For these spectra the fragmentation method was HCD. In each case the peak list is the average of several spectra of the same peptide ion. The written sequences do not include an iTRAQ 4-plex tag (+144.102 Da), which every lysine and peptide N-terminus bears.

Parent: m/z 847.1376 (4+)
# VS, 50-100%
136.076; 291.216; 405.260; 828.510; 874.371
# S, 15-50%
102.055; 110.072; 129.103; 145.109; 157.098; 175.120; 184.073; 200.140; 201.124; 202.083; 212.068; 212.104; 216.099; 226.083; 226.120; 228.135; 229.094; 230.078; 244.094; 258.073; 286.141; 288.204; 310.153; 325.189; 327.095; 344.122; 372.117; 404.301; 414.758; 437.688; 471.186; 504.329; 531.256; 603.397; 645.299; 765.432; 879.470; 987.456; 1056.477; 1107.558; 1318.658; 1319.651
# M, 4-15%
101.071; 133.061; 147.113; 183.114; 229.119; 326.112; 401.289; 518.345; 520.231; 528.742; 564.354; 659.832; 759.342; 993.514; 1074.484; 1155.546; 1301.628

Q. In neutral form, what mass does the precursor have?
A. 3384.521 Da [(m/z − 1.00728) × 4].

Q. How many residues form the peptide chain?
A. 28 residues in total.

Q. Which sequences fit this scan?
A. EEQNNDLSVFSSNEESNPNNNNSNYILR
Posterior probability: 99%

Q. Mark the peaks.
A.
- 101.07: imm. Q
- 102.06: imm. E
- 136.08: imm. Y
- 145.11: whole tag
- 175.12: y1
- 288.20: y2
- 344.12: internal-NND
- 401.29: y3
- 531.26: b3
- 564.35: y4
- 645.30: b4
- 659.83: y11^2
- 759.34: b5
- 765.43: y6
- 874.37: b6
- 879.47: y7
- 987.46: b7
- 993.51: y8
- 1056.48: b8-18
- 1074.48: b8
- 1107.56: y9
- 1155.55: b9-18
- 1301.63: y11-17
- 1318.66: y11
- 1319.65: y11 iso1

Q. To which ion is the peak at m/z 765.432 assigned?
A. The ion y6 accounts for m/z 765.432: the last 6 residues (SNYILR), charge 1+.

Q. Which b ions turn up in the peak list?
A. b3, b4, b5, b6, b7 and b8.